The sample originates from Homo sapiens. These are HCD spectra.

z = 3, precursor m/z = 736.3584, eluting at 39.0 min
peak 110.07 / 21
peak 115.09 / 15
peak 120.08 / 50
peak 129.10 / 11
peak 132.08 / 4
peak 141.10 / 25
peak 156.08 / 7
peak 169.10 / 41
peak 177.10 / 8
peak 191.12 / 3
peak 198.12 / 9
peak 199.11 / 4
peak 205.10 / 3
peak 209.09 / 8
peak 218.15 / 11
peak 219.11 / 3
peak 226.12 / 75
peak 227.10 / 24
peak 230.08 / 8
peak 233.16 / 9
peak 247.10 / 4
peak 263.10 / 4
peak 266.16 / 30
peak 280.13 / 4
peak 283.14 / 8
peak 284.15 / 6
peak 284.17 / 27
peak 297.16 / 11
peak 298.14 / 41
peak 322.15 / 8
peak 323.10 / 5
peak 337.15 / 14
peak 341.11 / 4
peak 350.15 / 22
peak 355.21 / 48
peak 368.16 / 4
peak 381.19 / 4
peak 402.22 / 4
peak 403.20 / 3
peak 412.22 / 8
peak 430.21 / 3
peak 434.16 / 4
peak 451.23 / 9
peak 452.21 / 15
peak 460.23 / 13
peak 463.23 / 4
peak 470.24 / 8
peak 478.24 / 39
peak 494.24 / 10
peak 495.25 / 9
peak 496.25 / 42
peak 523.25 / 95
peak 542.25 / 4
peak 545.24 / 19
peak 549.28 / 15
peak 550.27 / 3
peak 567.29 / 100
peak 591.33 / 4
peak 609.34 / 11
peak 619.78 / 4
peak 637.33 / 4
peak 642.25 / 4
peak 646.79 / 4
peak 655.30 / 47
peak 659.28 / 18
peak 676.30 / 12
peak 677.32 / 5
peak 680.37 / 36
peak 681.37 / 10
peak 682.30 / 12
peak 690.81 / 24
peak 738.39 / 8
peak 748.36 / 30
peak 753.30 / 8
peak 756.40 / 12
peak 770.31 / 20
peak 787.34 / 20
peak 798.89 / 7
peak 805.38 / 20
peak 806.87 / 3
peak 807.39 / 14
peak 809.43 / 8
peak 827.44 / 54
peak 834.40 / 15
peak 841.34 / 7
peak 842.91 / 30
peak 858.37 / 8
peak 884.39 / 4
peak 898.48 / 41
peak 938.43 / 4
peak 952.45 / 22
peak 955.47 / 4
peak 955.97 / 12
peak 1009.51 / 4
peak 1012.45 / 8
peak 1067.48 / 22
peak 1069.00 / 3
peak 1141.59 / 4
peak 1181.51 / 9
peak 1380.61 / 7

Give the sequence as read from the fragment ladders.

The precursor has m/z 736.3584 and charge 3+, which gives a neutral mass of 2206.053 Da.

The y series goes from the C-terminus, and its starting value is water plus a proton (19.018):
y2 218.15: +199.13 = possibly A + K
y3 355.21: +137.06 = H
y4 470.24: +115.03 = D
y5 567.29: +97.05 = P
y6 680.37: +113.08 = L/I
y7 827.44: +147.07 = F
y8 898.48: +71.04 = A
Interval from the last y ion to the full peptide (MH+): 1308.58 = a gap, left open

b fragments, read from the N-terminus, starting with one proton (1.007):
b2 169.10: +168.09 = possibly A + P
b3 298.14: +129.04 = E
b5 523.25: +225.11 = possibly P + Q
b7 748.36: +225.11 = possibly P + Q
b8 805.38: +57.02 = G
b9 952.45: +147.07 = F
b10 1067.48: +115.03 = D
b11 1181.51: +114.03 = N
b13 1380.61: +199.10 = possibly A + Q

b 1181.51 plus y 898.48 differs from the neutral mass plus two protons by 128.08 = Q

So far the sequence reads (168.09 Da)E(225.11 Da)(225.11 Da)GFDNQAFLPDH(199.13 Da), with masses in place of the unread parts. L is written for L/I.

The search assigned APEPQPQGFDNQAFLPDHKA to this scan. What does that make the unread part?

168.09: AP, 168.090 by calculation
225.11: PQ, 225.111 by calculation
225.11: PQ, 225.111 by calculation
199.13: KA, 199.132 by calculation
Total: 2206.044 Da calculated, 2206.053 Da from the precursor.

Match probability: 0.95
Fragment assignments:
- 110.07: imm H
- 120.08: imm F
- 141.10: a2
- 169.10: b2
- 177.10: int(GF-28)
- 191.12: int(AF-28)
- 198.12: int(PQ-28)
- 199.11: int(PE-28)
- 205.10: int(GF)
- 209.09: int(PE-18)
- 218.15: y2
- 219.11: int(AF)
- 226.12: int(PQ)
- 227.10: int(PE)
- 230.08: int(DN)
- 263.10: int(FD)
- 266.16: int(HK)
- 280.13: b3-18
- 283.14: int(PQG)
- 284.15: y5^2
- 298.14: b3
- 350.15: int(PDH)
- 355.21: y3
- 381.19: int(DHK)
- 430.21: int(PQGF)
- 451.23: int(PQPQ)
- 452.21: int(PEPQ)
- 463.23: int(LPDH)
- 470.24: y4
- 478.24: int(PDHK)
- 523.25: b5
- 545.24: int(PQGFD)
- 549.28: y5-18
- 567.29: y5
- 659.28: int(PQGFDN)
- 677.32: int(PEPQPQ)
- 680.37: y6
- 748.36: b7
- 805.38: b8
- 809.43: y7-18
- 827.44: y7
- 834.40: y15-17^2
- 842.91: y15^2
- 898.48: y8
- 952.45: b9
- 955.47: y17^2
- 1009.51: y9-17
- 1067.48: b10
- 1181.51: b11
- 1380.61: b13